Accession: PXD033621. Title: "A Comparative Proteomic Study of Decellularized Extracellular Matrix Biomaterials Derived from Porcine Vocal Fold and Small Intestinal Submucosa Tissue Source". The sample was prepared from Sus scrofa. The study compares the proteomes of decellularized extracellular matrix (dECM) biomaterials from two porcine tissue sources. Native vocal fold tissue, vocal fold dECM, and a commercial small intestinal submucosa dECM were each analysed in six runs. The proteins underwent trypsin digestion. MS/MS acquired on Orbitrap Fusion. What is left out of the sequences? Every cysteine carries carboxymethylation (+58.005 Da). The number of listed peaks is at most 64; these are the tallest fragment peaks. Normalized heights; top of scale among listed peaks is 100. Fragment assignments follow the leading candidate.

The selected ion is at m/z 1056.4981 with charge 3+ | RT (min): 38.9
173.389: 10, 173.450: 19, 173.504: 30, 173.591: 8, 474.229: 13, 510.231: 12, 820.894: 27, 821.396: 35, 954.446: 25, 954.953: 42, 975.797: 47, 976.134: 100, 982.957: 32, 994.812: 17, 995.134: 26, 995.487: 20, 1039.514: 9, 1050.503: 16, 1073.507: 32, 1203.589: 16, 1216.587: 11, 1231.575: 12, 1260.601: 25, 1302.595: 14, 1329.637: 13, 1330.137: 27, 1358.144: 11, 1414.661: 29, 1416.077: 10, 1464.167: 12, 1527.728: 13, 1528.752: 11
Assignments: 474.229 y4, 1073.507 y10, 1231.575 y12, 1302.595 y13, 954.446 y20++, 982.957 y21++, 1216.587 y27++, 1329.637 y29++, 1358.144 y30++, 1414.661 y31++, 994.812 y33+++, 510.231 b7, 1203.589 b15, 1260.601 b16, 1527.728 b19, 820.894 b20++, 1050.503 precursor-H2O+++, 821.396 b20++ 13C, 954.953 y20++ 13C, 1330.137 y29++ 13C
ID: GGAGPP[Oxidation]GPEGGKGPAGPP[Oxidation]GP[Oxidation]PGAAGTPGLQGM[Oxidation]P[Oxidation]GER, probability 0.15; else GGAGPP[Oxidation]GPEGGKGPAGP[Oxidation]P[Oxidation]GPPGAAGTPGLQGM[Oxidation]P[Oxidation]GER, probability 0.10; else GGAGPP[Oxidation]GPEGGKGPAGP[Oxidation]PGPP[Oxidation]GAAGTPGLQGM[Oxidation]P[Oxidation]GER, probability 0.05; else GGAGPP[Oxidation]GPEGGKGPAGP[Oxidation]PGP[Oxidation]PGAAGTP[Oxidation]GLQGMP[Oxidation]GER, probability 0.05
Positional isomers that this scan does not fully resolve.
Precursor neutral mass: 3166.472 Da